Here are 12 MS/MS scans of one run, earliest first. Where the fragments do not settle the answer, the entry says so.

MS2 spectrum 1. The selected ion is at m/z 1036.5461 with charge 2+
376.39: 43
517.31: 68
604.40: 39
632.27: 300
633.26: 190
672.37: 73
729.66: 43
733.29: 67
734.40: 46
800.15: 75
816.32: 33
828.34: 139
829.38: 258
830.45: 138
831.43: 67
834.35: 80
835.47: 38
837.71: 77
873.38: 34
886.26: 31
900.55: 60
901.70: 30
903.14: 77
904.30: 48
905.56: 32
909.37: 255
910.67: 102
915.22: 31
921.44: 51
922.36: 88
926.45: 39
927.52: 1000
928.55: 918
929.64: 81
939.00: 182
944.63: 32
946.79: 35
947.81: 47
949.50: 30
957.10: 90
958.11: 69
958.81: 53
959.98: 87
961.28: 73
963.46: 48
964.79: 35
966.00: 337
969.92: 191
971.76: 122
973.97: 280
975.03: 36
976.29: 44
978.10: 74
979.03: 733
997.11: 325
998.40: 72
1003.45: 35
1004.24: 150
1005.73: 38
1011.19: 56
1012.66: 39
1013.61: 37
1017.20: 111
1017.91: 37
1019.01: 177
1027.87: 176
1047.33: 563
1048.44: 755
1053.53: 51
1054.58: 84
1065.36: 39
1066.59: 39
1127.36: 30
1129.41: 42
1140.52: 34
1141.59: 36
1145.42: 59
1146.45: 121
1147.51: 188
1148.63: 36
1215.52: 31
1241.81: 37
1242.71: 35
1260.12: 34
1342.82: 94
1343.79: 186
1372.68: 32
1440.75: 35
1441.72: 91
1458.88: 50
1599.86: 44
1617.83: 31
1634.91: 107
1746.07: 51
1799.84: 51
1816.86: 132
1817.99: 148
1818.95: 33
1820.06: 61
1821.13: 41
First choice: [+229.1629]-ASEDTTSGS[+79.9663]PPK[+229.1629]K[+229.1629] - firm
Explained peaks:
y4	927.52
y9	1440.75
b3	517.31
b4	632.27
b6	834.35
b7	921.44
b9	1145.42
y4-NH3	910.67
y6-H3PO4	1053.53
y7-H3PO4	1140.52
y8-H3PO4	1241.81
y9-H3PO4	1342.82
b6-H2O	816.32
b9-H3PO4	1047.33
b9-H2O	1127.36
b6 iso1	835.47
y8-H3PO4 iso1	1242.71

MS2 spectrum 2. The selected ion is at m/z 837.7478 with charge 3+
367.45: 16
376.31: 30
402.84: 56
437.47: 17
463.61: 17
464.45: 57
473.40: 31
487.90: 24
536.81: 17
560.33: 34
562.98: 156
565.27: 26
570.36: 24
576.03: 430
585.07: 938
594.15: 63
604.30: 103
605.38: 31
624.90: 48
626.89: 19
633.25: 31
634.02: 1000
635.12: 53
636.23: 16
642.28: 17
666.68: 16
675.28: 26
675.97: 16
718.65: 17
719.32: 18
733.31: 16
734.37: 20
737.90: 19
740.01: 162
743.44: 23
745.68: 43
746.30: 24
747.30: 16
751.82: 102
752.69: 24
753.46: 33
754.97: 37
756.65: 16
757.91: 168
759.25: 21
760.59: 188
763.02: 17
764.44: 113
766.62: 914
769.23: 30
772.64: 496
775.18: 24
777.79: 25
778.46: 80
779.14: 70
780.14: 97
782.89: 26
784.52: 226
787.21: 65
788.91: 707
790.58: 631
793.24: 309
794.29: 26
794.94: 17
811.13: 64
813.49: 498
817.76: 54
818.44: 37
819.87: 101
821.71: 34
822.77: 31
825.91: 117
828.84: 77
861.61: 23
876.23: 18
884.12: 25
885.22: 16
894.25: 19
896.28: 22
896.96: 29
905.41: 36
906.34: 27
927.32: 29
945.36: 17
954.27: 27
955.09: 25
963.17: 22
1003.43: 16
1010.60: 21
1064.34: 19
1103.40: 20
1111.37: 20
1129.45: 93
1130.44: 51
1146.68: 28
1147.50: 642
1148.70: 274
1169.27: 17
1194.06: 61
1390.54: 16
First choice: [+229.1629]-SATDGNTSTT[+79.9663]PPTS[+79.9663]AK[+229.1629]K[+229.1629] - tentative or [+229.1629]-SATDGNTSTT[+79.9663]PPT[+79.9663]SAK[+229.1629]K[+229.1629] - speculative or [+229.1629]-SATDGNTS[+79.9663]TTPPTS[+79.9663]AK[+229.1629]K[+229.1629] - speculative or [+229.1629]-SATDGNTS[+79.9663]TTPPT[+79.9663]SAK[+229.1629]K[+229.1629] - speculative
The peaks do not settle the modification site.
Explained peaks (first sequence):
y1	376.31
y7^2+	634.02
y10^2+	818.44
b4	604.30
y5-H3PO4^2+	487.90
y11-H3PO4^2+	819.87
b10-H3PO4	1147.50
y7-H3PO4^2+ or y12-H3PO4^3+	585.07
b4 iso1	605.38

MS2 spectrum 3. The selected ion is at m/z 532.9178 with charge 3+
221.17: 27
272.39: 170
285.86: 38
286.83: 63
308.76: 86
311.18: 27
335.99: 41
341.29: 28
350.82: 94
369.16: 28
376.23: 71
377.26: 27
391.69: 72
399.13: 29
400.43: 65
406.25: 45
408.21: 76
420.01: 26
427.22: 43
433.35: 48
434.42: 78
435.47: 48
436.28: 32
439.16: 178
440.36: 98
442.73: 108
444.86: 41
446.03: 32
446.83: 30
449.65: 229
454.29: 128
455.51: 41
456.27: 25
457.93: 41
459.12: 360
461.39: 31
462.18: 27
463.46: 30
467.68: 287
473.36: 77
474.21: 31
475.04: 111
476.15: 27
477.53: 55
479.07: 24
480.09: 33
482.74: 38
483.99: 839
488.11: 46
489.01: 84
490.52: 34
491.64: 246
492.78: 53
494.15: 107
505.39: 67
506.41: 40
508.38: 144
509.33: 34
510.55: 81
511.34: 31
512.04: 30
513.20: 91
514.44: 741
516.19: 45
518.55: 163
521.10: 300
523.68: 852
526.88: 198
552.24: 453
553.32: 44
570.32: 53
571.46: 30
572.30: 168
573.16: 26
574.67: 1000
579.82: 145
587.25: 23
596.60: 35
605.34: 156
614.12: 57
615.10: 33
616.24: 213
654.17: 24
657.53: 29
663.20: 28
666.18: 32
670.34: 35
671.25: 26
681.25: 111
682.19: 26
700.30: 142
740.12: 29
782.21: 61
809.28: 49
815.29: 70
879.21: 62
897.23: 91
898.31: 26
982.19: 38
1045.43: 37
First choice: [+229.1629]-NDLQDTEIS[+79.9663]PR - firm
Explained peaks:
y3	439.16
y4	552.24
y5	681.25
y6^2+	391.69
y7	897.23
y8^2+	513.20
b3	572.30
b4	700.30
b4^2+	350.82
b5	815.29
b7	1045.43
b7^2+	523.68
b8^2+	579.82
y4-H3PO4	454.29
y9-H3PO4^2+	521.10
b7-H2O^2+	514.44
y7^2+ or b6-H2O^2+	449.65
b2 or b6^2+	459.12
prec-H2O^3+	526.88
y4 iso1	553.32
b3 iso1	573.16
y5 iso1	682.19
y7 iso1	898.31

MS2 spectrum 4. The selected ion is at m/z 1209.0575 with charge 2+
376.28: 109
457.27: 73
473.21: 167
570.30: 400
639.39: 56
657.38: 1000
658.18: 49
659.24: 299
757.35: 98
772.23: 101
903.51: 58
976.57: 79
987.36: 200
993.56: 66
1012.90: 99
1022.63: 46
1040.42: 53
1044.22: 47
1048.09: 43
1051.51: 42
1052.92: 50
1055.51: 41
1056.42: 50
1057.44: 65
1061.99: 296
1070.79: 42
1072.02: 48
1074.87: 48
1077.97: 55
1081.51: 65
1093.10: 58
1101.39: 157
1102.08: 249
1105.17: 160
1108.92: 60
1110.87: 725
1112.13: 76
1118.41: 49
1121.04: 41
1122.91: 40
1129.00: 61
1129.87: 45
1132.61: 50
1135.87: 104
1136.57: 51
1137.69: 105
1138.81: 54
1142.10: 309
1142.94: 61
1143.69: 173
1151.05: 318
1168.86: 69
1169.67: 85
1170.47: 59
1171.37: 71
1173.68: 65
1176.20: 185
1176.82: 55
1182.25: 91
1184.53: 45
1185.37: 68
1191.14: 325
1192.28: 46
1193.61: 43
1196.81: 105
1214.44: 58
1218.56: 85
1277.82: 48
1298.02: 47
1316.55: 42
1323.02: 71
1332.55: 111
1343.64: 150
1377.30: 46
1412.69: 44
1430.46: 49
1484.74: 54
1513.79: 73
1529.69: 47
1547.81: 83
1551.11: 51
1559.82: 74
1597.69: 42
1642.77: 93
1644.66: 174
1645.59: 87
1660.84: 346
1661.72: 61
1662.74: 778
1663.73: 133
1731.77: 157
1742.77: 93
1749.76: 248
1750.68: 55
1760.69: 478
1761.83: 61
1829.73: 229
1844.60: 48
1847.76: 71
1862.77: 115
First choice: [+229.1629]-SAS[+79.9663]SDTSEELNSQDSPPK[+229.1629] - tentative or [+229.1629]-S[+79.9663]ASSDTSEELNSQDSPPK[+229.1629] - tentative or [+229.1629]-SASS[+79.9663]DTSEELNSQDSPPK[+229.1629] - speculative
The peaks do not settle the modification site.
Explained peaks (first sequence):
y1	376.28
y2	473.21
y3	570.30
y4	657.38
y5	772.23
y7	987.36
y8	1101.39
y10	1343.64
y12	1559.82
y13	1660.84
y15	1862.77
b5	757.35
b10	1316.55
b11	1430.46
b14	1760.69
b15	1847.76
y4-H2O	639.39
y13-H2O	1642.77
b3-H3PO4	457.27
b5-H3PO4	659.24
b8-H2O	1056.42
b9-H2O	1185.37
b10-H3PO4	1218.56
b11-H3PO4	1332.55
b14-H3PO4	1662.74
b14-H2O	1742.77
b15-H3PO4	1749.76
b15-H2O	1829.73
y13 iso1	1661.72
b14-H3PO4 iso1	1663.73
b15-H3PO4 iso1	1750.68
b14 iso1	1761.83

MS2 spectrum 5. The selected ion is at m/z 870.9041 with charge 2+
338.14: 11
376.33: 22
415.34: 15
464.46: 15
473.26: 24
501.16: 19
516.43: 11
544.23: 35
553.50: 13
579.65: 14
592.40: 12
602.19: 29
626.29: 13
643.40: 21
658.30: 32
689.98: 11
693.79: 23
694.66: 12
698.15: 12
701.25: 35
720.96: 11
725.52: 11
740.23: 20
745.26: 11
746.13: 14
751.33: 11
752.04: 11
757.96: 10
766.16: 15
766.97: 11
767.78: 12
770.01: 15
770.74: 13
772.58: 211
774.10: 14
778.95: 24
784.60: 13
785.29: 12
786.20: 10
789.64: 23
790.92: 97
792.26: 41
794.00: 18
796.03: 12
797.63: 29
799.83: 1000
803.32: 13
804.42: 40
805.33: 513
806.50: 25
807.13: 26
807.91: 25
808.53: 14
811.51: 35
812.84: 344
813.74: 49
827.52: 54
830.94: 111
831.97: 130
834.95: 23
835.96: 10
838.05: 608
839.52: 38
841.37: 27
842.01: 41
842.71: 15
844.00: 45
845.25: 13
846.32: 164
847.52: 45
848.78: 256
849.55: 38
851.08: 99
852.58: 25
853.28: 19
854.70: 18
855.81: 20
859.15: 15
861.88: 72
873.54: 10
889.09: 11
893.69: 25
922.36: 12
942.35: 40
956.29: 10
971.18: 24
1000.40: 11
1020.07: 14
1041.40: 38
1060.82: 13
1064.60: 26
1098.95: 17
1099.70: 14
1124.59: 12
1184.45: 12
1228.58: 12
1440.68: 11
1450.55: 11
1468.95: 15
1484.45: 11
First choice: [+229.1629]-GQEVETS[+79.9663]VTYYR - good
Explained peaks:
y4	602.19
y5	701.25
b3	544.23
b4	643.40
b5	772.58
y10-H3PO4	1228.58
b7-H3PO4	942.35
b8-H3PO4	1041.40
prec-H2O^2+	861.88

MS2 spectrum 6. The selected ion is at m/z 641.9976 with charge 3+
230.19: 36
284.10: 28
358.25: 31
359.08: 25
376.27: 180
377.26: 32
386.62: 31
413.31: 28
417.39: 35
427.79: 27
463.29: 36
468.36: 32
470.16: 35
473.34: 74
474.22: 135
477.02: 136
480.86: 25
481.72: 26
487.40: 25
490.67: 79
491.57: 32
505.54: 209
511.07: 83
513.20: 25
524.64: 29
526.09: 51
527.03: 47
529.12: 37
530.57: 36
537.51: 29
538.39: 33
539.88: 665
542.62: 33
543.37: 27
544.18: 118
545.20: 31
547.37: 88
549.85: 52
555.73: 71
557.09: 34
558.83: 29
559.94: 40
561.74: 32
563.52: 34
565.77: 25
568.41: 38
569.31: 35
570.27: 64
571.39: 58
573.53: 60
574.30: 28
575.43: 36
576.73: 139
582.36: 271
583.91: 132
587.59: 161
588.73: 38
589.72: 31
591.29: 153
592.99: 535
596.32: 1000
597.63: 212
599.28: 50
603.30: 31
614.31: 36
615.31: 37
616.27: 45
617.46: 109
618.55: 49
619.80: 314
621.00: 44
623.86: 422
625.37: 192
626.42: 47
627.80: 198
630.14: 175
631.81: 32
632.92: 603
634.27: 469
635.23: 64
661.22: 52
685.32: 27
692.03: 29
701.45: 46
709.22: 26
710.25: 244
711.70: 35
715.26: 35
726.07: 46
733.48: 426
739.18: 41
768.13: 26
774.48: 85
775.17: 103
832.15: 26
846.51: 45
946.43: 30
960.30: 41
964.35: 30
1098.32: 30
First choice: [+229.1629]-SS[+79.9663]HETLNIVEEK[+229.1629] - tentative or [+229.1629]-S[+79.9663]SHETLNIVEEK[+229.1629] - speculative or [+229.1629]-SSHET[+79.9663]LNIVEEK[+229.1629] - speculative
The peaks do not settle the modification site.
Explained peaks (first sequence):
y1	376.27
y2	505.54
y3	634.27
y4	733.48
y5	846.51
b7^2+	539.88
b8^2+	596.32
b10^2+	710.25
b11^2+	775.17
y3-NH3	617.46
b8-H3PO4^2+	547.37
b11-H3PO4^2+	726.07
b8-H2O^2+ or y8^2+	587.59
y3-NH3 iso1	618.55
y3 iso1	635.23

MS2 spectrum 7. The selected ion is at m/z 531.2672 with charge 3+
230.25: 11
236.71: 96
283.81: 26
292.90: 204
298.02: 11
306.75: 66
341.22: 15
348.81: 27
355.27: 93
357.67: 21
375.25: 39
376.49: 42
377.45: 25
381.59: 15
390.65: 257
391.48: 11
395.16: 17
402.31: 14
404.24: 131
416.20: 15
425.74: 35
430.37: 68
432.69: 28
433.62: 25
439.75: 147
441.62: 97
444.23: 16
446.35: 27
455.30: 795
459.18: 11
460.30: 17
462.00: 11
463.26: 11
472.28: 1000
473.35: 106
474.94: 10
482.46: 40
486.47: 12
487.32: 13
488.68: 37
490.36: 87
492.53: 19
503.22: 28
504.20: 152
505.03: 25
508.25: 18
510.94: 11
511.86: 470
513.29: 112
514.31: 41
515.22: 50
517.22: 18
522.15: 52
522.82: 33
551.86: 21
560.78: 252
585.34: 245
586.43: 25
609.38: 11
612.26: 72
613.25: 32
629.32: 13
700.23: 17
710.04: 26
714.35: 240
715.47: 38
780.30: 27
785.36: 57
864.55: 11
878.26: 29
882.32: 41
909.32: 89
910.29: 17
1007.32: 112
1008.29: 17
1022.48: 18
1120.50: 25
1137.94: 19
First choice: [+229.1629]-SES[+79.9663]PPAELPSLR - good or [+229.1629]-S[+79.9663]ESPPAELPSLR - speculative
The peaks do not settle the modification site.
Explained peaks (first sequence):
y3	375.25
y4	472.28
y4^2+	236.71
y5	585.34
y6	714.35
y6^2+	357.67
y7	785.36
y8	882.32
y8^2+	441.62
y9^2+	490.36
b5^2+	404.24
b6	878.26
b6^2+	439.75
b7	1007.32
b7^2+	504.20
b8	1120.50
y8-H2O^2+	432.69
b3-H3PO4	515.22
b4-H3PO4	612.26
b5-H3PO4^2+	355.27
b6-H3PO4	780.30
b6-H3PO4^2+	390.65
b7-H3PO4	909.32
b7-H3PO4^2+	455.30
b8-H3PO4	1022.48
b8-H3PO4^2+	511.86
b8-H2O^2+	551.86
b8^2+ or b9-H3PO4^2+	560.78
y4 iso1	473.35
y5 iso1	586.43
y6 iso1	715.47
b7-H3PO4 iso1	910.29
b7 iso1	1008.29

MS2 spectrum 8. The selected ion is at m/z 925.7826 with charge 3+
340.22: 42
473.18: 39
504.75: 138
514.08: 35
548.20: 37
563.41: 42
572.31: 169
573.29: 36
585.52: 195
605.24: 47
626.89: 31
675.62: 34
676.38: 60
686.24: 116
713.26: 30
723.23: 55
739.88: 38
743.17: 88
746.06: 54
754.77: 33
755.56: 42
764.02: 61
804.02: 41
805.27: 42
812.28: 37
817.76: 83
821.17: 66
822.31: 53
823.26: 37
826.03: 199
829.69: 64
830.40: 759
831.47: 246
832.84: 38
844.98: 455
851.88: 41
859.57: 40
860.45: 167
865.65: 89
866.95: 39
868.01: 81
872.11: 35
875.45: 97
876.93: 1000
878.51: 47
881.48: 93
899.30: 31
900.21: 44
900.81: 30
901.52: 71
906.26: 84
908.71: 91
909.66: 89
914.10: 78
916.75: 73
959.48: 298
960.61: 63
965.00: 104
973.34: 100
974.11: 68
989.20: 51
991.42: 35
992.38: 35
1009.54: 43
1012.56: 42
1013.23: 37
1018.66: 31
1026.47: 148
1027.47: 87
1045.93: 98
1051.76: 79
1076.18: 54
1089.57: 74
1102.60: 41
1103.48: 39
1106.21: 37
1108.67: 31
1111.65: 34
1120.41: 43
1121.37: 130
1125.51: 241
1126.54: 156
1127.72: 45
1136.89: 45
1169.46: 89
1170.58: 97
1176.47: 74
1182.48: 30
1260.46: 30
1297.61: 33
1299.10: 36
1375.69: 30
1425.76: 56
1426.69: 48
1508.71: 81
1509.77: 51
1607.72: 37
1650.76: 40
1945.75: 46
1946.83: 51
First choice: [+229.1629]-DGAVNGPSVVGDQT[+79.9663]PIEPQTSIER - firm
Explained peaks:
y5	605.24
y7	830.40
y8	959.48
y10	1169.46
y10^2+	585.52
y12^2+	739.88
y14	1650.76
y14^2+	826.03
y15^2+	875.45
y19^2+	1045.93
y20^2+	1102.60
b3	473.18
b4	572.31
b5	686.24
b9	1026.47
b10	1125.51
b12	1297.61
b13	1425.76
b16^2+	908.71
y11-H3PO4^2+	626.89
b9-NH3	1009.54
b14-H3PO4	1508.71
b14-H3PO4^2+	754.77
b17^2+ or b18-H3PO4^2+	973.34
b4 iso1	573.29
y7 iso1	831.47
y8 iso1	960.61
b9 iso1	1027.47
b10 iso1	1126.54
b13 iso1	1426.69
b14-H3PO4 iso1	1509.77

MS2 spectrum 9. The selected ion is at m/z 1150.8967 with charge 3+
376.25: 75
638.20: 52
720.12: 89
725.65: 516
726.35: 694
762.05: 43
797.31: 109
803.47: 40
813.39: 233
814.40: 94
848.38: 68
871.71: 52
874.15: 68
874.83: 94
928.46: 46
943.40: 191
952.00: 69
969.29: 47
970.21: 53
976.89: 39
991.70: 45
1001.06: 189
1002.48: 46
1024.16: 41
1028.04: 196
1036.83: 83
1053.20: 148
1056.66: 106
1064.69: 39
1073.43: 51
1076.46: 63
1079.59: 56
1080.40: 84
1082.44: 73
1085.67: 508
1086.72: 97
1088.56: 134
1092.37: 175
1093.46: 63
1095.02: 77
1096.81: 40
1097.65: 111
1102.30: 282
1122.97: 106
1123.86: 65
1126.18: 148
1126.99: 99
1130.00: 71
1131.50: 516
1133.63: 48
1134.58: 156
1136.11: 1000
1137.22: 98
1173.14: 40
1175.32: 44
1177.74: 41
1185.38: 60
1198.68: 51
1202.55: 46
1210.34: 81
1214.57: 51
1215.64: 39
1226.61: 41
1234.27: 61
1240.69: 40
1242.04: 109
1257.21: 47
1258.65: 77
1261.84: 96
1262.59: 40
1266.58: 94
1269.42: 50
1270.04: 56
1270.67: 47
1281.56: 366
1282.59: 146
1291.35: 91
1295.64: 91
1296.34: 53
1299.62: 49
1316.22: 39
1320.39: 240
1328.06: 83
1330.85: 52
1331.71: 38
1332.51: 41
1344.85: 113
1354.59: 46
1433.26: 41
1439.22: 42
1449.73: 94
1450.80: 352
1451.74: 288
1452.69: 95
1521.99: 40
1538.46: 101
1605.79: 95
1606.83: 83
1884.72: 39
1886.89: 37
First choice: [+229.1629]-SHVEDGDIAGAPASS[+79.9663]PEAPPAEQDPVQLK[+229.1629] - fair or [+229.1629]-SHVEDGDIAGAPAS[+79.9663]SPEAPPAEQDPVQLK[+229.1629] - speculative
The peaks do not settle the modification site.
Explained peaks (first sequence):
y1	376.25
y5	813.39
y6	928.46
y7	1056.66
y11	1450.80
y11^2+	726.35
y14^2+	874.83
y18^2+	1085.67
y22^2+	1242.04
y24^2+	1328.06
b5	797.31
b7	969.29
b8	1082.44
b11	1281.56
b13^2+	725.65
b18^2+	1001.06
b21^2+	1133.63
b23^2+	1261.84
b28^2+	1538.46
y17-H2O^2+	1028.04
y18-H2O^2+	1076.46
y21-H3PO4^2+	1136.11
b15-H3PO4	1605.79
b15-H3PO4^2+	803.47
b18-H3PO4^2+	952.00
b24-H3PO4^2+	1270.67
y17^2+ or y18-H3PO4^2+	1036.83
y26^2+ or b13	1449.73
y5 iso1	814.40
b11 iso1	1282.59
y11 iso1	1451.74
b15-H3PO4 iso1	1606.83

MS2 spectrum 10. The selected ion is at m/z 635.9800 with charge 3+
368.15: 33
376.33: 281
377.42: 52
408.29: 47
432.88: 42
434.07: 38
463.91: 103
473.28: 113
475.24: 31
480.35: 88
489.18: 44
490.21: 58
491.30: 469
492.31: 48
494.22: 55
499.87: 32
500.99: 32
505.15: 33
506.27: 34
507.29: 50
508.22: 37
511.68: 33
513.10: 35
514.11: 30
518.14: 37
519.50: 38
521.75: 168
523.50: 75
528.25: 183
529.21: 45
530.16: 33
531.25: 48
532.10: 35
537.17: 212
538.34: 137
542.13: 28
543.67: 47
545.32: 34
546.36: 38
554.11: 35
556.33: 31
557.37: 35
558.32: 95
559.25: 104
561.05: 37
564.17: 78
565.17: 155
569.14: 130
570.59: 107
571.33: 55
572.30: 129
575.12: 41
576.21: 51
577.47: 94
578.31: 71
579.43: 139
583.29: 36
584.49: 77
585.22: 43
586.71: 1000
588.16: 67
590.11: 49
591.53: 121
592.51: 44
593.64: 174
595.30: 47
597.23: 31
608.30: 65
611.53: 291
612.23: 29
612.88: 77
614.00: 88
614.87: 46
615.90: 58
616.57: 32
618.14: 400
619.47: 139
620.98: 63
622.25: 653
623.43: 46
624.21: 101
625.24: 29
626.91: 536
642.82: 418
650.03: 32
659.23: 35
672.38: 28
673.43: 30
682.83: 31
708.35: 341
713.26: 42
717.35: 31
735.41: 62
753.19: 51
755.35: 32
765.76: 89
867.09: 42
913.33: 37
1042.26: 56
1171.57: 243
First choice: [+229.1629]-TTNSS[+79.9663]LEEIMDK[+229.1629] - speculative or [+229.1629]-TTNS[+79.9663]SLEEIMDK[+229.1629] - speculative or [+229.1629]-T[+79.9663]TNSSLEEIMDK[+229.1629] - speculative or [+229.1629]-TT[+79.9663]NSSLEEIMDK[+229.1629] - speculative
The peaks do not settle the modification site.
Explained peaks (first sequence):
y1	376.33
y2	491.30
y3	622.25
y4	735.41
b3	546.36
b7^2+	521.75
b8	1171.57
b8^2+	586.71
b9^2+	642.82
b10^2+	708.35
b11^2+	765.76
b3-H2O	528.25
b8-H3PO4^2+	537.17
b8-H2O^2+	577.47
y1 iso1	377.42
y2 iso1	492.31
b3-H2O iso1	529.21
y3 iso1	623.43

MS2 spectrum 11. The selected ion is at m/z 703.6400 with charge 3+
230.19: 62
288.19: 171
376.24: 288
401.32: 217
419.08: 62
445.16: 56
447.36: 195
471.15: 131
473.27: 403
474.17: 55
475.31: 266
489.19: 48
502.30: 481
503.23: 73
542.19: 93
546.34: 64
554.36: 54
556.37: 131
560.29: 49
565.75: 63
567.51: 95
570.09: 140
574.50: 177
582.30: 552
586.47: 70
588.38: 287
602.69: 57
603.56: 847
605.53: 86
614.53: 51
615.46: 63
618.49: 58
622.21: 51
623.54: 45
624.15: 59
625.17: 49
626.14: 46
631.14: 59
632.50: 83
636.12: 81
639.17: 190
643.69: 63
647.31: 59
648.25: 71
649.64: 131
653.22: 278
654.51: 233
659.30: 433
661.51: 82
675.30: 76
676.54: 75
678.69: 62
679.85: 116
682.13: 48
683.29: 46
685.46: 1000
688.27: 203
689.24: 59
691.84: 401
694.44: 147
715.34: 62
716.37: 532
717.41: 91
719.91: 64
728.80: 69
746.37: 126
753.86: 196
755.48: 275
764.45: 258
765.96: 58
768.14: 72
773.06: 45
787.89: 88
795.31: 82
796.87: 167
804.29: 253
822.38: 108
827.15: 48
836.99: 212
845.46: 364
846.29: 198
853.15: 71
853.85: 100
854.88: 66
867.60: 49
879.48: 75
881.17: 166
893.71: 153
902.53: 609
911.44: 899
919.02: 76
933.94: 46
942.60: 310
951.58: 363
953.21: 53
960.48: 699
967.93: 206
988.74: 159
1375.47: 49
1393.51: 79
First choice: [+42.0106]-M[+15.9949]DNYADLS[+79.9663]DTELTTLLR - good or [+42.0106]-M[+15.9949]DNYADLSDT[+79.9663]ELTTLLR - speculative
The peaks do not settle the modification site.
Explained peaks (first sequence):
y2	288.19
y3	401.32
y4	502.30
y5	603.56
y6	716.37
y7	845.46
y12^2+	728.80
y13^2+	764.45
y16^2+	960.48
b3	419.08
b5	653.22
b6	768.14
b9^2+	582.30
b11	1393.51
b12^2+	753.86
b13^2+	804.29
b15^2+	911.44
b16^2+	967.93
y10-H3PO4^2+	565.75
y12-H3PO4^2+	679.85
y13-H3PO4^2+	715.34
y14-H3PO4^2+	796.87
y14-H2O^2+	836.99
y15-H3PO4^2+	853.85
y16-H2O^2+	951.58
b5-NH3	636.12
b11-H2O	1375.47
b11-H3PO4^2+	648.25
b11-H2O^2+	688.27
b13-H2O^2+	795.31
b15-H2O^2+	902.53
b16-H3PO4^2+	919.02
b13-H3PO4^2+ or y13-H2O^2+	755.48
y4 iso1	503.23
y6 iso1	717.41
y7 iso1	846.29

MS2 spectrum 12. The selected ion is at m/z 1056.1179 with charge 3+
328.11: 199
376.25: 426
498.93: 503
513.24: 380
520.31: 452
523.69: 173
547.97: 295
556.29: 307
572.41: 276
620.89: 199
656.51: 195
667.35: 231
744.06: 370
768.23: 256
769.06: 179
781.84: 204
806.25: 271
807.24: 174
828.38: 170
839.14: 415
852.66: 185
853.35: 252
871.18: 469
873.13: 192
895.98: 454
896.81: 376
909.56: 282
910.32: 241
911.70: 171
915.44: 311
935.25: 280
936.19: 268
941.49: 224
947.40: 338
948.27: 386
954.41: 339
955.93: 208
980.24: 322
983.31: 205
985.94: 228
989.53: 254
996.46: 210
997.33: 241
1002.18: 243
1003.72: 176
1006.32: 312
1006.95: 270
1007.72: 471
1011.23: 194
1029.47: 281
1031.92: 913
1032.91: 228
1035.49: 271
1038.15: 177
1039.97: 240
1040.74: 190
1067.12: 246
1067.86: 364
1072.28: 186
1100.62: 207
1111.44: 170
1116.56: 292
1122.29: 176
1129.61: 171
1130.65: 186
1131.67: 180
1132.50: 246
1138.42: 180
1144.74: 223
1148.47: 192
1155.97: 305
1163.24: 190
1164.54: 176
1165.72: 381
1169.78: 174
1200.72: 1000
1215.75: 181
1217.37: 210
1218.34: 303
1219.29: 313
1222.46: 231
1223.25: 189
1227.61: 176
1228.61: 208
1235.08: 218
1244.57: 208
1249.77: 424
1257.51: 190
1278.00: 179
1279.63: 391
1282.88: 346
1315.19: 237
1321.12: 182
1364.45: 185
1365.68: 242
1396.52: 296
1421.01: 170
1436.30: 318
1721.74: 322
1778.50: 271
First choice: [+42.0106]-ADVLDLHEAGGEDFAMDEDGDES[+79.9663]IHK[+229.1629] - firm
Explained peaks:
y1	376.25
y2	513.24
y7^2+	547.97
y12^2+	828.38
y18^2+	1116.56
y20^2+	1249.77
y21^3+	871.18
y22^3+	909.56
y24^3+	980.24
b3	328.11
b5	556.29
b7	806.25
b8	935.25
b9	1006.32
b13	1364.45
b25^2+	1396.52
y7-H3PO4	996.46
y7-H3PO4^2+	498.93
y8-H3PO4	1111.44
y9-H3PO4^2+	620.89
y17-H3PO4^2+	1031.92
y20-H3PO4^2+	1200.72
a10	1035.49
b7 iso1	807.24

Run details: The material is from Homo sapiens. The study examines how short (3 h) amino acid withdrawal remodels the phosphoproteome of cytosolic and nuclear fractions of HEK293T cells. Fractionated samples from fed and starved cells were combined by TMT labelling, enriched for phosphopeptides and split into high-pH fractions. Conditions of this sample: strain: HEK293T; material: cells; extract: phosphopeptide enrichment (Fe-NTA); fraction: 3. enzyme=trypsin. Measured on Orbitrap Fusion Lumos (CID). Fragment tolerance: 0.5 m/z.